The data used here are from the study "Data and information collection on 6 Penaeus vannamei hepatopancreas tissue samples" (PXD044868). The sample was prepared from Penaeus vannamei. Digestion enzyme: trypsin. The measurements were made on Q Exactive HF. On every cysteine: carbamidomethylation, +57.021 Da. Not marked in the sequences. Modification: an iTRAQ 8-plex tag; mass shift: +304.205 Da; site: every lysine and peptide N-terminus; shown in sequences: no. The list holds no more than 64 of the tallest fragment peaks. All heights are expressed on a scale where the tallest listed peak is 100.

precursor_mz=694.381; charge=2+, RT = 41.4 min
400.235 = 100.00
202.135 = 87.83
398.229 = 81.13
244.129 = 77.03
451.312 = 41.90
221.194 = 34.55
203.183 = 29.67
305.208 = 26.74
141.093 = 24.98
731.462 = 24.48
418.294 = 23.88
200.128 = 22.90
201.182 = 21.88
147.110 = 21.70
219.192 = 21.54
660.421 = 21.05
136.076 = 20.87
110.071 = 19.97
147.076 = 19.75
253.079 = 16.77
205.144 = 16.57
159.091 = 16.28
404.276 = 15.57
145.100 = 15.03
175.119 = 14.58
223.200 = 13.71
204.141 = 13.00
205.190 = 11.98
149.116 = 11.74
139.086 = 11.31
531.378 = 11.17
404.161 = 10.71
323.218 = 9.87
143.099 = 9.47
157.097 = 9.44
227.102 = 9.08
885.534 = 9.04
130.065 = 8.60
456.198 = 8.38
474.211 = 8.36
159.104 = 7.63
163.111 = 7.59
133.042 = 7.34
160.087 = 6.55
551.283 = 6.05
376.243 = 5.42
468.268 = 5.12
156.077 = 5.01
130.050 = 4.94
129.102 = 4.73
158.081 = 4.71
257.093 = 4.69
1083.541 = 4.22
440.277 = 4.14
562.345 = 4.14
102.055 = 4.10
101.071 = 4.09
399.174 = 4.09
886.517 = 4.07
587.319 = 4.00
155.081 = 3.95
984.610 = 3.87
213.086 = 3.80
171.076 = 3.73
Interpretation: LIEAPGVCPQ (99%)
Mods: only the fixed ones
Molecular formula: C54[13C]7H102N15[15N]O18S
Theoretical neutral mass: 1386.7484 Da
Bonds covered: 8 of 9
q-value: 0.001
Observed mass: 1386.747 Da
Residues whose order the peaks leave open: P5-G6
Peak labels: Q immonium (101.07); E immonium (102.06); y1-NH3 (130.05); C(cam) immonium (133.04); y1 (147.08); y2-NH3 (227.10); y2 (244.13); y3 (404.16); b1 (418.29); b2 (531.38); b3 (660.42); b4 (731.46); b6 (885.53); b7 (984.61)